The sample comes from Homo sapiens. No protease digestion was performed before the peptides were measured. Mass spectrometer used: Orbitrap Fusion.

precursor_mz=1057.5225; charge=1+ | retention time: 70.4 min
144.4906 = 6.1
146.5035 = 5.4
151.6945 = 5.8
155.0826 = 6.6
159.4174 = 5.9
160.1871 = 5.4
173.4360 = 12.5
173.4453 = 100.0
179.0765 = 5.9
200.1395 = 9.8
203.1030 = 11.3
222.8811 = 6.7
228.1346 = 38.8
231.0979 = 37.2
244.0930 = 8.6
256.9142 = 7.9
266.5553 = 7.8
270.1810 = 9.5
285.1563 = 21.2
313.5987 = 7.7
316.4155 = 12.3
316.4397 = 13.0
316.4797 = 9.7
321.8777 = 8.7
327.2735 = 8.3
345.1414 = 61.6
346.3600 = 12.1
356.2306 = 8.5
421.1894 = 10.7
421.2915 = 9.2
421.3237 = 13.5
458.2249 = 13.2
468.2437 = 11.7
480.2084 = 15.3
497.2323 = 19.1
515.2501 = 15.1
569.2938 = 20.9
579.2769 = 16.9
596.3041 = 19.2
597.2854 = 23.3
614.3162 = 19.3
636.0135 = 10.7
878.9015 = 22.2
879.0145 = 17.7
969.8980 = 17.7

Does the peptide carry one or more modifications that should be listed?
Nope.

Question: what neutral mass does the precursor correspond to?
A neutral mass of 1056.515 Da follows from (m/z − 1.00728) × 1.

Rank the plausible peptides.
TENLGVVYY (99%)

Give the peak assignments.
203.10: a(2), 231.10: b(2), 270.18: int(LGV), 285.16: int(NLG), 345.14: b(3), 458.22: b(4), 497.23: b(5)-H2O, 515.25: b(5), 596.30: b(6)-H2O, 597.29: b(6)-NH3, 614.32: b(6)